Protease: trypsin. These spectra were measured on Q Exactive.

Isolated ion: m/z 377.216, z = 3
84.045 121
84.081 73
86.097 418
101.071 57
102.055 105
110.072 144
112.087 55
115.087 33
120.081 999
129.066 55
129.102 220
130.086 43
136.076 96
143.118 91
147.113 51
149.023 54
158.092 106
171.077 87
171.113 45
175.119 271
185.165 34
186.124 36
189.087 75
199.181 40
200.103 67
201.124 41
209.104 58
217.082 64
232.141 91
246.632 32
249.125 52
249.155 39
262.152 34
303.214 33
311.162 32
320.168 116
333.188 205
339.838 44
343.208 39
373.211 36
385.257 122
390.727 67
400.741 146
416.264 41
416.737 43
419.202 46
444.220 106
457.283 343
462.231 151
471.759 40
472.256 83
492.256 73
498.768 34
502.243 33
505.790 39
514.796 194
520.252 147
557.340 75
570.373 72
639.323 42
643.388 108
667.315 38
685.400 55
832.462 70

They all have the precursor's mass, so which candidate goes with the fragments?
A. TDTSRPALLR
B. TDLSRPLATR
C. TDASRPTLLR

Answer: B
Totals of matched b and y ions: 4 for A, 6 for B and 4 for C.

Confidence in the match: very strong
Interpreted peaks:
86.097 Imm-L/I
457.283 y8++
175.119 y1
514.796 y9++
400.741 y7++
158.092 y1-NH3
557.340 y5
189.087 a2
217.082 b2
112.087 Imm-R-NH3
505.790 y9-H2O++
Apparently also in the isolation window: FRDTFETGR, 3+, precursor 376.85. Ions: y2 232.141, y3 333.188, b3 419.202, y4 462.231, b4 520.252